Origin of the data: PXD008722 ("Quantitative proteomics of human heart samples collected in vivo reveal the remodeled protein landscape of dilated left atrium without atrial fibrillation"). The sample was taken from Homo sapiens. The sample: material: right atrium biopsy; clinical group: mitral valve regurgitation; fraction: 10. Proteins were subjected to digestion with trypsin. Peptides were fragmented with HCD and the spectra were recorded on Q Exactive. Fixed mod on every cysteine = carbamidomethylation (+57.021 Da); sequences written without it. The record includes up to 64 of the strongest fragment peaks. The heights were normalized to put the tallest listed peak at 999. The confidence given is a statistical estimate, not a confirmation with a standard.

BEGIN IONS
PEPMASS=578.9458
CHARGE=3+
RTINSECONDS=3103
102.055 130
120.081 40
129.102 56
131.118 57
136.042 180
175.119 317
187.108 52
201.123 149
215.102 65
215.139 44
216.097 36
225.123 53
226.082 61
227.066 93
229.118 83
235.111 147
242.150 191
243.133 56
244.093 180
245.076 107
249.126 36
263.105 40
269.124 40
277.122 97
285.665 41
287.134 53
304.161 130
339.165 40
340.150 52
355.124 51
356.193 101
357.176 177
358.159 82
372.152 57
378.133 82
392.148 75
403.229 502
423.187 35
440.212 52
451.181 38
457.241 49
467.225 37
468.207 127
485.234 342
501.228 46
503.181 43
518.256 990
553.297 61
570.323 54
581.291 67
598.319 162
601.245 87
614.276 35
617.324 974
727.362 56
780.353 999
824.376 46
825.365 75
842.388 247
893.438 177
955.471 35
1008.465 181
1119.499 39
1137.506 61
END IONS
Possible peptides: {"LQNEIEDLM(+31.99)VDVER": "90%"}
Calculated monoisotopic mass: 1733.8142 Da; Bonds covered: 12 of 13; Precursor neutral mass: 1733.816 Da; Order not fixed by the main ion series: L1-Q2
Interpreted peaks:
780.353 → y(6)
518.256 → y(4)
617.324 → y(5)
403.229 → y(3)
485.234 → b(4)
175.119 → y(1)
842.388 → b(7)
242.150 → b(2)
1008.465 → y(8)
244.093 → internal NE
357.176 → internal NEI
893.438 → y(7)
598.319 → b(5)
201.123 → internal DL-CO
235.111 → internal M(+31.99)V-CO
102.055 → imm E
304.161 → y(2)
468.207 → b(4)-NH3
245.076 → internal ED
356.193 → b(3)
277.122 → internal LM(+31.99)
227.066 → internal ED-H2O
229.118 → internal DL
358.159 → internal IED
378.133 → internal M(+31.99)VD
392.148 → internal DLM(+31.99)
825.365 → b(7)-NH3
581.291 → b(5)-NH3
215.102 → internal VD
226.082 → internal NE-H2O
1137.506 → y(9)
372.152 → internal QNE
243.133 → internal EI
727.362 → b(6)
570.323 → a(5)
287.134 → y(2)-NH3
225.123 → b(2)-NH3
187.108 → internal VD-CO
340.150 → internal IED-H2O
457.241 → a(4)
501.228 → y(4)-NH3
824.376 → b(7)-H2O
215.139 → internal EI-CO
339.165 → b(3)-NH3
263.105 → internal M(+31.99)V
1119.499 → y(9)-H2O
467.225 → b(4)-H2O
216.097 → internal NE-CO
249.126 → internal LM(+31.99)-CO
955.471 → b(8)